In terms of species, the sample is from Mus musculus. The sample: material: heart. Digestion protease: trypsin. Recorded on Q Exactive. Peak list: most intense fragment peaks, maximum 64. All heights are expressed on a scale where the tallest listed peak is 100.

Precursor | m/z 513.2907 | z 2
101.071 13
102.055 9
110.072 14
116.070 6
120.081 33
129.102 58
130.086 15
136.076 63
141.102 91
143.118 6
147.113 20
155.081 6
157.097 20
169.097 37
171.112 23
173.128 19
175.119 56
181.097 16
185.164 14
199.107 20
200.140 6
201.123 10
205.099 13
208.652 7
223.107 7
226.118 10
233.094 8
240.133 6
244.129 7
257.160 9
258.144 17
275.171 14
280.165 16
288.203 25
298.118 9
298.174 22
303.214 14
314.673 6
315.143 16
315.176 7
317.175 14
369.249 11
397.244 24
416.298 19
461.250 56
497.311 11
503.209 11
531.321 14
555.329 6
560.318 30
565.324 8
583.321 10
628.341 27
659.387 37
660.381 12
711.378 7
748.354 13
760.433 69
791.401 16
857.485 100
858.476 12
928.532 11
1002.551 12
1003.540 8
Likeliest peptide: PAPTVVWQK
Estimated probability: 99%
Mods: none
Theoretical neutral mass: 1024.5706 Da
Bond coverage: 7 of 8
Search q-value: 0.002
From protein: Myosin-binding protein C, cardiac-type (Mybpc3, O70468)
Neutral mass: 1024.567 Da
Residues whose order the peaks leave open: P1-A2
Fragment ions:
- y1+, 147.11
- y2+, 275.17
- y3+, 461.25
- y4+, 560.32
- y5+, 659.39
- y6+, 760.43
- y7+, 857.49
- b2+, 169.10
- y1-H2O+, 129.10
- y1-NH3+, 130.09
- y2-H2O+, 257.16
- y2-NH3+, 258.14
- a2+, 141.10
- int(PTV-H2O), 280.17
- int(PTV), 298.17
- int(PTVV), 397.24
- int(PTVVW), 583.32
- int(PTVVWQ), 711.38
- immonium Q, 101.07